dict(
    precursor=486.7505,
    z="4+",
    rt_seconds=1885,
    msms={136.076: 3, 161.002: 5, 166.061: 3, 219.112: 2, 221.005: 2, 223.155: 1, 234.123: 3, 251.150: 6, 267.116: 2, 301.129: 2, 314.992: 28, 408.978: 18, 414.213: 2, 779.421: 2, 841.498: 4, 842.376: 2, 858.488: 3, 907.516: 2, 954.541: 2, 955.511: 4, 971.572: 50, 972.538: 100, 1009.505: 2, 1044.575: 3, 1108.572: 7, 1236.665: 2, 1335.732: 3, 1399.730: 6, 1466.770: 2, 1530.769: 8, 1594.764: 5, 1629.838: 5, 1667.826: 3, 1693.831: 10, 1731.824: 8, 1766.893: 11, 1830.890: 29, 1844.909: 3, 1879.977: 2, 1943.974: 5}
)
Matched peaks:
  1108.572 y8
  1236.665 y9 +K
  1399.730 y10 +Y
  1530.769 y11 +M
  1693.831 y12 +Y
  1830.890 y13 +H
  251.150 b2 +IH
  414.213 b3 +Y
  779.421 y6-CH4SO
  907.516 y7-CH4SO
  1044.575 y8-CH4SO
  1335.732 y10-CH4SO
  1466.770 y11-CH4SO
  1629.838 y12-CH4SO
  1766.893 y13-CH4SO
  223.155 a2
  1943.974 p
  136.076 imm(Y)
Possible peptides:
- IHYMYKHKM[+15.9949]YRKMV, 60%
- IHYMYKHKMYRKM[+15.9949]V, 30%
Localization is not certain.
Protein match: Legumain (LGMN, Q99538)
Observed mass: 1942.973 Da

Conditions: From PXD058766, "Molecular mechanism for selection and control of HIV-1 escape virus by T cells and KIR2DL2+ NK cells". Organisms in this study: Homo sapiens and Human immunodeficiency virus 1. Conditions of this sample: strain: CD4.221-C*12:02; material: B lymphoblastoid cells; treatment: HIV-1 NL4-3 infection; genotype: virus wild type; time: 3 days post infection; extract: HLA class I peptides (W6/32 immunoprecipitation); fraction: odd fraction pool. Protease treatment was omitted before the peptides were measured. Instrument = Q Exactive HF.